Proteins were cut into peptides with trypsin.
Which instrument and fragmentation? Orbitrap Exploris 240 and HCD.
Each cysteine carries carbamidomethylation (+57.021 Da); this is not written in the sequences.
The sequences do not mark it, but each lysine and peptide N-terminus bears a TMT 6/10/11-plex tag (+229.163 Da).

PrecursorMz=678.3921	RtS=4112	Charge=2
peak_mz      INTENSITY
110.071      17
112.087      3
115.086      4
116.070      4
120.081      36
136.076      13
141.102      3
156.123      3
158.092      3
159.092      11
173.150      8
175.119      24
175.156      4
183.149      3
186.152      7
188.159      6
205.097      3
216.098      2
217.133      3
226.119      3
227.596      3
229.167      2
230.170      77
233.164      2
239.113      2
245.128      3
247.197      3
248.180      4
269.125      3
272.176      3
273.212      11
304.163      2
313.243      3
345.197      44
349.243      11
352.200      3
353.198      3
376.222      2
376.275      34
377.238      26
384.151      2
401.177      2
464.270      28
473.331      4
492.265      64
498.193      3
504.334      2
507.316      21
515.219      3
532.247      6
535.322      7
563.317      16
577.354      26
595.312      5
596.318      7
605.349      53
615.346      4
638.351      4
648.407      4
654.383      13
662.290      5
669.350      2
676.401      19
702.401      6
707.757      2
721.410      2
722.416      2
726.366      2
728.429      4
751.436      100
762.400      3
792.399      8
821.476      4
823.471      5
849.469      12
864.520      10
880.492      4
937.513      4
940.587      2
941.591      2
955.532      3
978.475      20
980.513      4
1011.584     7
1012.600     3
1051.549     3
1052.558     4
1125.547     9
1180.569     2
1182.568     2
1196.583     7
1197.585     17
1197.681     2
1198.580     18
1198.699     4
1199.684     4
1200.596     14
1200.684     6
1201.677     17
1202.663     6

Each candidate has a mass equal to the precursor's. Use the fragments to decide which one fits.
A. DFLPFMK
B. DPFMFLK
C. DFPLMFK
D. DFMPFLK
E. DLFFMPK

A
How many b and y ions match? 13 for A, 4 for B, 8 for C, 6 for D and 8 for E.

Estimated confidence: 0.98
What each peak is: {"120.081": "imm F", "217.133": "internal PF-28", "230.170": "whole tag", "245.128": "internal PF", "345.197": "b1", "376.222": "y4^2", "376.275": "y1", "464.270": "a2", "492.265": "b2", "507.316": "y2", "577.354": "a3", "605.349": "b3", "654.383": "y3", "702.401": "b4", "751.436": "y4", "821.476": "a5", "849.469": "b5", "864.520": "y5", "980.513": "b6", "1011.584": "y6"}
Likely also present: FWLFGGNER/2 at m/z 677.86, with y1 175.119, y2 304.163, y5 532.247, b2 563.317, b3 676.401, y7 792.399, b4 823.471, b5 880.492, b6 937.513, y8 978.475, b7 1051.549